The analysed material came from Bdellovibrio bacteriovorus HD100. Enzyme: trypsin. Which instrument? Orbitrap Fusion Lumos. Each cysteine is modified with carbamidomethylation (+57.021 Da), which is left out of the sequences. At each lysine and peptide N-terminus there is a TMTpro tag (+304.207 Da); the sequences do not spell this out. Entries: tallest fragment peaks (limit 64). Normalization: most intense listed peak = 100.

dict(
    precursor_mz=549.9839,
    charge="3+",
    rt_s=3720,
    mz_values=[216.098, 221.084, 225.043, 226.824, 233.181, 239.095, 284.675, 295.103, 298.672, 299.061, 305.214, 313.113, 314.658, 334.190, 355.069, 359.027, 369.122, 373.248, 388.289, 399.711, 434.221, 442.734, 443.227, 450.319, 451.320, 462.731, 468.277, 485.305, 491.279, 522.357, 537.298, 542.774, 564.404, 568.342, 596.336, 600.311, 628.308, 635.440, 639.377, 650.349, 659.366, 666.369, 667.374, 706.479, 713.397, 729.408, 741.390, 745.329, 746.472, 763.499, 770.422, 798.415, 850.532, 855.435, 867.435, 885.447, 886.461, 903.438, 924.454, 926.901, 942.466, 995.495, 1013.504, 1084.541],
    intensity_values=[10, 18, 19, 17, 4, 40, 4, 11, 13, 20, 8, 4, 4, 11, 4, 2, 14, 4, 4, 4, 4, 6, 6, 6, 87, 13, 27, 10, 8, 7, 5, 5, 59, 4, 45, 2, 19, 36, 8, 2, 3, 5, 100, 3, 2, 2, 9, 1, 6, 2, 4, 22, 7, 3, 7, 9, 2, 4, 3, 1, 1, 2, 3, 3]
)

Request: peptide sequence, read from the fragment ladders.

From precursor m/z 549.9839 and charge 3+, the neutral mass comes to 1646.930 Da.

y series | from C-terminus | start H2O + H+ (19.018):
y1 451.320: +432.302 = K(+304.21)
y2 564.404: +113.084 = L/I
y3 635.440: +71.036 = A
y4 763.499: +128.059 = Q
y5 850.532: +87.033 = S
Step from the last y ion to MH+: 797.41 = residues not identified by this step

b series, read from the N-terminus, beginning at a proton (1.007):
b1 468.277: +467.270 = Y with the terminal +304.21
b2 596.336: +128.059 = Q
b3 667.374: +71.038 = A
b4 798.415: +131.041 = M
b5 885.447: +87.032 = S
b6 1013.504: +128.057 = Q
b7 1084.541: +71.037 = A
Spacing between the final b ion and MH+ minus water: 545.39 = tentatively K(+304.21) + L/I, order unknown

Answer: the peptide is YQAMSQALK, with calculated mass 1646.931 Da. The steps do not tell L from I, so the letters chosen there are not shown by the ladders.

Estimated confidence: firm
Fragment assignments:
y1+: 451.320
y2+: 564.404
y3+: 635.440
y4+: 763.499
y5+: 850.532
b1+: 468.277
b2+: 596.336
b3+: 667.374
b4+: 798.415
b5+: 885.447
b6+: 1013.504
b7+: 1084.541
y4-NH3+: 746.472
b3-NH3+: 650.349
b5-H2O+: 867.435
b6-H2O+: 995.495
a2+: 568.342
a3+: 639.377
a4+: 770.422
int. SQ: 216.098
whole tag: 305.214